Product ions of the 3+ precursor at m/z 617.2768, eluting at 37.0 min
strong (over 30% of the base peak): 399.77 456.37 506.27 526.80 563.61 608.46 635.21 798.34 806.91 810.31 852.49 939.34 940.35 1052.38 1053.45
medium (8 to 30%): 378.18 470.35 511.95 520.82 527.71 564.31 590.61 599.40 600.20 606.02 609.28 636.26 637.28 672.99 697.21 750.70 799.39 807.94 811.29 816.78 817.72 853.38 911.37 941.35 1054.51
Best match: YWDTMLELYEQC[Carbamidomethyl]AK
Certainty: almost certain, 99%
Modifications: carbamidomethylation on C12 | Monoisotopic mass: 1848.8063 Da | Error: +1.2 ppm | Explained intensity: 78% | Backbone bonds with an ion: 10 of 13 | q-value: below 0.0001 | Observed mass: 1848.809 Da
Ion assignments: 378.18 [y3+] | 399.77 [y6++] | 456.37 [y7++] | 470.35 [b7++] | 506.27 [y4+] | 520.82 [y8++] | 526.80 [b8++] | 599.40 [b9-H2O++] | 608.46 [b9++] | 635.21 [y5+] | 636.26 [y5+ isotope] | 672.99 [b10++] | 697.21 [b5+] | 750.70 [y12++] | 798.34 [y6+] | 799.39 [y6+ isotope] | 810.31 [b6+] | 811.29 [b6+ isotope] | 816.78 [b12++] | 852.49 [b13++] | 911.37 [y7+] | 939.34 [b7+] | 940.35 [b7+ isotope] | 1052.38 [b8+] | 1053.45 [b8+ isotope]

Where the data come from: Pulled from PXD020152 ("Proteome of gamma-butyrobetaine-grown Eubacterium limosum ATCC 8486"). The sample was taken from Eubacterium limosum. Cells lysed (RIPA, urea/thiourea), TCA precipitated, reduced, alkylated, trypsin digested; online 2D LC (high-pH C18 in 8 fractions, then low-pH C18) on Orbitrap Fusion, data-dependent MS/MS. Conditions of this sample: strain: ATCC 8486; genome: CP019962.1; material: cells; treatment: gamma-butyrobetaine as growth substrate; dose: 50 mM; medium: defined anaerobic low salt medium. Digestion protease: trypsin. The instrument used was Orbitrap Fusion. Fragments were measured at unit resolution, so match them within 0.5 m/z.